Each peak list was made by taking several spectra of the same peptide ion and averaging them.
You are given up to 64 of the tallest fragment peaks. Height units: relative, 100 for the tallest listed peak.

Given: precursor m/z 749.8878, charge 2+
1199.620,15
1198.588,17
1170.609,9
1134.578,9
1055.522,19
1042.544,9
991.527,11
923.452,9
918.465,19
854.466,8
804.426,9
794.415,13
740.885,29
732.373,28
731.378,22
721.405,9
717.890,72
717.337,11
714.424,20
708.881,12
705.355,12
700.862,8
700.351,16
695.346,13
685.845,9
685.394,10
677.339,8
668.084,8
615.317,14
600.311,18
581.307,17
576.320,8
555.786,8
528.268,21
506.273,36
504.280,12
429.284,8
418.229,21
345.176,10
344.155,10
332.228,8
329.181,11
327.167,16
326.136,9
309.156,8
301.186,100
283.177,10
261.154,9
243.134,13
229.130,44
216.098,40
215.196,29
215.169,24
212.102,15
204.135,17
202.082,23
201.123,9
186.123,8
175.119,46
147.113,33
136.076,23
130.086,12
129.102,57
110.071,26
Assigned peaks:
147.113 → y1 +K
204.135 → y2 +G
301.186 → y3 +P
429.284 → y4 +K
576.320 → y5 +M[Oxidation]
705.355 → y6 +E
804.426 → y7 +V
918.465 → y8 +N
1055.522 → y9 +H
528.268 → y9++
700.351 → y13++
345.176 → b4
581.307 → b6 +VH
695.346 → b7 +N
794.415 → b8 +V
923.452 → b9 +E
1198.588 → b11 +M[Oxidation]K
130.086 → y1-NH3
186.123 → y2-H2O
283.177 → y3-H2O
854.466 → y8-CH4SO
991.527 → y9-CH4SO
327.167 → b4-H2O
677.339 → b7-H2O
1134.578 → b11-CH4SO
129.102 → a2
717.890 → parent-CH4SO++
740.885 → parent-H2O++
201.123 → int TV
110.071 → H immonium
700.862 → y13++ isotope
Rank 1: VGSTVHNVEM[Oxidation]KPGK
Assignment confidence: 99%
Also possible: none
Formula: C63H107N19O21S; Calculated monoisotopic mass: 1497.7610 Da; Protein match: Large ribosomal subunit protein uL2 (rplB, P60422); Organism: Escherichia coli; Residues whose order the peaks leave open: G2-T4

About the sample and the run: Sample origin: Escherichia coli. These are HCD spectra.